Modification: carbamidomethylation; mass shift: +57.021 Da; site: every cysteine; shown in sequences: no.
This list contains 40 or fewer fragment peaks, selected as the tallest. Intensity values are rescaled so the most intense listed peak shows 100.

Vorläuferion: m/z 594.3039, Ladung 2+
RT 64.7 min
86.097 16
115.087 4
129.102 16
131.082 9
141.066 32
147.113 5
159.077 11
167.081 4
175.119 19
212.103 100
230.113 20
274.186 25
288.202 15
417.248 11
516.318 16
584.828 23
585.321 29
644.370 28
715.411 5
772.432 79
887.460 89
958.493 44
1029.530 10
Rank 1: GTAADGAQVELR (confidence 99%)
PTMs: none | Formula: C48H82N16O19 | Error: -0.8 ppm | Explained intensity: 83% | Source protein: Dihydrofolate synthase/folylpolyglutamate synthase (folC, Q88LD8) | Residues: 234-245 | Order not fixed by the main ion series: G1-T2
Ion assignments:
86.097 16 "imm. L/I"
115.087 4 "unknown"
129.102 16 "unknown"
131.082 9 "a2"
141.066 32 "b2-18"
147.113 5 "unknown"
159.077 11 "b2"
167.081 4 "unknown"
175.119 19 "y1"
212.103 100 "b3-18"
230.113 20 "b3"
274.186 25 "unknown"
288.202 15 "y2"
417.248 11 "y3"
516.318 16 "y4"
584.828 23 "unknown"
585.321 29 "unknown"
644.370 28 "y5"
715.411 5 "y6"
772.432 79 "y7"
887.460 89 "y8"
958.493 44 "y9"
1029.530 10 "y10"

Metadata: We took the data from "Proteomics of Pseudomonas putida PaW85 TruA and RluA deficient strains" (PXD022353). Sample source (organism): Pseudomonas putida KT2440. The sample was digested using trypsin. Source instrument: LTQ Orbitrap XL.